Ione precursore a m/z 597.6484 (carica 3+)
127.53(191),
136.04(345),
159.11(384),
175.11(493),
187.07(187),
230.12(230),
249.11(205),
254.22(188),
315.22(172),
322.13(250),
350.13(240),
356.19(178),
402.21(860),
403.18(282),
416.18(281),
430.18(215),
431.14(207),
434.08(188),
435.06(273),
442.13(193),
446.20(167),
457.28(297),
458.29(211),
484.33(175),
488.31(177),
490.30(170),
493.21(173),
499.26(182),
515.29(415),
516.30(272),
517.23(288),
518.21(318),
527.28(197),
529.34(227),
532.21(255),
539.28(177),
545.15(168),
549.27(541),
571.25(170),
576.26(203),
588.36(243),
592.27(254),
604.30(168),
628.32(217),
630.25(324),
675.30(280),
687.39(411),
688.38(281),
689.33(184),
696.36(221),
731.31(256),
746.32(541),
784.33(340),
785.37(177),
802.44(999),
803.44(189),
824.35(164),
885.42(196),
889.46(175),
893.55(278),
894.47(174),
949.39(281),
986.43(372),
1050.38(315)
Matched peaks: 175.11 -> y(1) +R | 402.21 -> y(3) +VQ | 630.25 -> y(5) +DL | 687.39 -> y(6) +G | 802.44 -> y(7) +D | 949.39 -> y(8) +M[Oxidation] | 1050.38 -> y(9) +T | 187.07 -> b(2) +VS | 416.18 -> b(5) +TGA | 628.32 -> b(7) +VL | 784.33 -> y(7)-H2O | 159.11 -> a(2) | 515.29 -> y(4) or b(6) | 403.18 -> y(3) M+1 | 803.44 -> y(7) M+1
Shortlist:
1. VSTGAVLLTM[Oxidation]DGDLVQR, 99%
Formula: C75H131N21O27S
Theoretical neutral mass: 1789.9244 Da
Precursor error: -0.6 ppm
Intensity explained: 34%
Protein: DNA-directed RNA polymerase subunit beta' (rpoC2, Q110H3)
Protein positions: 1003-1019
Order not shown by the fragments: V1-S2, T3-A5, V6-L7, D13-L14, V15-Q16

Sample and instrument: Organism: Trichodesmium erythraeum IMS101. Trichodesmium erythraeum IMS101 was grown under replete, iron-limited, phosphorus-limited and Fe/P co-limited conditions. Cell lines had been selected under 380 or 750 ppm CO2 for about 7 years. The study compares label-free proteomes across nutrient and CO2 treatments with three biological replicates each. The sample: strain: IMS101. The proteins underwent trypsin digestion. Acquisition was done on Orbitrap Fusion. Low-resolution MS/MS; allow 0.5 m/z on fragment masses.